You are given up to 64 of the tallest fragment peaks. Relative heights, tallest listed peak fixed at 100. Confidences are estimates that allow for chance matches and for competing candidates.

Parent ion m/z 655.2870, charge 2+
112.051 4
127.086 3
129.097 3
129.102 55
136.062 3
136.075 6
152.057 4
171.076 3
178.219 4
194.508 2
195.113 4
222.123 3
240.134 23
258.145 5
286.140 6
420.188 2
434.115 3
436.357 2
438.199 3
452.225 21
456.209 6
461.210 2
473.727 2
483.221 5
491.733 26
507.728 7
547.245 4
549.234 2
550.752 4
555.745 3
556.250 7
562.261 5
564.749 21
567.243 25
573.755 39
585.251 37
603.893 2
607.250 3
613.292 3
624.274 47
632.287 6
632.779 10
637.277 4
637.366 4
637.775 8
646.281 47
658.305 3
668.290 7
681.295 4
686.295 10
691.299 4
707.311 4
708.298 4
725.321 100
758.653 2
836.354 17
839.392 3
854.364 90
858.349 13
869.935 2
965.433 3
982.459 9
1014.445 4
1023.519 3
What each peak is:
452.225 → y_3 +RNY
624.274 → y_5 +GD
725.321 → y_6 +T
854.364 → y_7 +E
982.459 → y_8 +K
491.733 → y_8(2+)
556.250 → y_9(2+) +E
456.209 → b_4
585.251 → b_5 +E
686.295 → b_6 +T
858.349 → b_8 +GD
1014.445 → b_9 +R
507.728 → b_9(2+)
564.749 → b_10(2+) +N
607.250 → y_5-NH3
707.311 → y_6-H2O
708.298 → y_6-NH3
836.354 → y_7-H2O
965.433 → y_8-NH3
483.221 → y_8-NH3(2+)
547.245 → y_9-H2O(2+)
438.199 → b_4-H2O
668.290 → b_6-H2O
555.745 → b_10-H2O(2+)
171.076 → a_2
658.305 → a_6
646.281 → precursor-H2O(2+)
240.134 → int EK-H2O
258.145 → int EK
136.075 → immonium Y
Putative peptide: (pyro)-QSEKETGDRNY, probability 0.99
PTMs: cyclisation to pyroglutamate on the N-terminus
Elemental formula: C53H80N16O23
Explained intensity: 70%
Bonds covered: 8 of 10
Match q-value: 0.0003
Source protein: Glutaminase liver isoform, mitochondrial (GLS2, Q9UI32)
Location: 312-322
Organism: Homo sapiens

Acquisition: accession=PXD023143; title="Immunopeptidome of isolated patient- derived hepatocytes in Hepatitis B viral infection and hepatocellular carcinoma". The sample was sourced from Homo sapiens. Recorded for this sample: extract: HLA-I bound peptides (immunoprecipitation). No protease was added before measurement. Spectra were acquired by HCD fragmentation; the instrument was Orbitrap Fusion Lumos.